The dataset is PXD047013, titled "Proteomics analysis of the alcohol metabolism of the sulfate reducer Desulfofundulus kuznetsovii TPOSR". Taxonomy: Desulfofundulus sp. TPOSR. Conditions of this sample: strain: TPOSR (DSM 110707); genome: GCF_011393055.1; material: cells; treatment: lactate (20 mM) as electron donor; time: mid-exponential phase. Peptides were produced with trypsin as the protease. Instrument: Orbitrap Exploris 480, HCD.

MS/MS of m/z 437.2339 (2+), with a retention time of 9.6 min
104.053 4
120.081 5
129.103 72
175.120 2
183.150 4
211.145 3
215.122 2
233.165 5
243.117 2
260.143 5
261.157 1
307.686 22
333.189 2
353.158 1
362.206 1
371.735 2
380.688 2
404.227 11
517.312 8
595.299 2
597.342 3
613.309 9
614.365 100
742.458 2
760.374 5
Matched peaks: 362.206 [y3 +TNK] | 760.374 [y7] | 380.688 [y7++] | 261.157 [b2 +LF] | 613.309 [b6] | 129.103 [y1-H2O] | 595.299 [b6-H2O] | 233.165 [a2] | 120.081 [immonium F]
Match: LFGGHTNK (confidence 90%)
Elemental formula: C39H60N12O11
Theoretical neutral mass: 872.4505 Da
Error: +3.2 ppm
Stretches of unproven order: G3-H5, N7-K8